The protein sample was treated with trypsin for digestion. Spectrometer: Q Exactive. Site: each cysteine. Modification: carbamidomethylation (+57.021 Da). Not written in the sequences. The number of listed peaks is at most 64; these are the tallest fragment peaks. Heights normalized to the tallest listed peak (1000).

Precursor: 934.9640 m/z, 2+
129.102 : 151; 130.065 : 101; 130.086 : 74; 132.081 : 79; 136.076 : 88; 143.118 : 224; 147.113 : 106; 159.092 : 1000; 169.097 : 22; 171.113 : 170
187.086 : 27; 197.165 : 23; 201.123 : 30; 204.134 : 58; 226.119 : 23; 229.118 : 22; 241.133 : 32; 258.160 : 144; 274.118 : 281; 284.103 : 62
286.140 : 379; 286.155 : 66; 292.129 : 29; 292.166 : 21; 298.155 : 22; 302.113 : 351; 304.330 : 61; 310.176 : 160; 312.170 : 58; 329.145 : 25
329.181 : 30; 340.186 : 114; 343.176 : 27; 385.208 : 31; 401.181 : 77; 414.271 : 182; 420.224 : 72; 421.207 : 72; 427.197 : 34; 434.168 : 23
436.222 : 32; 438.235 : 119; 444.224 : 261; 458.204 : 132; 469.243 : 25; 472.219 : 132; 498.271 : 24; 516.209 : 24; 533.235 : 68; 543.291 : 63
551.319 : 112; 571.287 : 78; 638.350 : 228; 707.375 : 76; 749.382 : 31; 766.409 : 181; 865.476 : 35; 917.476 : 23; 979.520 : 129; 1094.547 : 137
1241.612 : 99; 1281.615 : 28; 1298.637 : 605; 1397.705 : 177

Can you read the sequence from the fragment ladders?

Precursor m/z = 934.9640, charge = 2+, neutral mass = 1867.913 Da.

y series, read from the C-terminus, beginning at water plus a proton (19.018):
y1 147.113: +128.095 = K
y2 310.176: +163.063 = Y
y3 438.235: +128.059 = Q
y4 551.319: +113.084 = L/I
y5 638.350: +87.031 = S
y6 766.409: +128.059 = Q
y7 865.476: +99.067 = V
y8 979.520: +114.044 = N
y9 1094.547: +115.027 = D
y10 1241.612: +147.065 = F
y11 1298.637: +57.025 = G
y12 1397.705: +99.068 = V
From the final y ion to the full peptide (MH+): 471.22 = an open gap

b series, reading in from the N-terminus, initial value a proton (1.007):
b2 171.113: +170.106 = possibly A + V, or G + L/I (order not shown)
b3 286.140: +115.027 = D
b4 472.219: +186.079 = W
b5 571.287: +99.068 = V

So far the sequence reads [170.106 Da]DWVGFDNVQSLQYK, with masses in place of the unread parts. Mass does not tell L from I, so L stands for either.

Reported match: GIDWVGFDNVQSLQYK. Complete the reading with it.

GI accounts for the 170.106 gap (calc. 170.106).
Calculated mass 1867.910 Da; observed 1867.913 Da.

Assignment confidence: very high
Annotated peaks: 129.102 y1-H2O, 130.086 y1-NH3, 136.076 Y immonium, 143.118 a2, 147.113 y1, 159.092 W immonium, 171.113 b2, 201.123 internal-SL, 229.118 internal-ID, 258.160 internal-WV-CO, 274.118 internal-DW-CO, 286.140 b3, 286.155 internal-WV, 292.129 internal-QY, 292.166 y2-H2O, 302.113 internal-DW, 310.176 y2, 329.145 internal-DNV, 329.181 internal-QSL, 343.176 internal-WVG, 401.181 internal-DWV, 420.224 y3-H2O, 421.207 y3-NH3, 434.168 internal-GFDN, 438.235 y3, 444.224 a4, 458.204 internal-DWVG, 472.219 b4, 543.291 a5, 551.319 y4, 571.287 b5, 638.350 y5, 749.382 y6-NH3, 766.409 y6, 865.476 y7, 979.520 y8, 1094.547 y9, 1241.612 y10, 1281.615 y11-NH3, 1298.637 y11, 1397.705 y12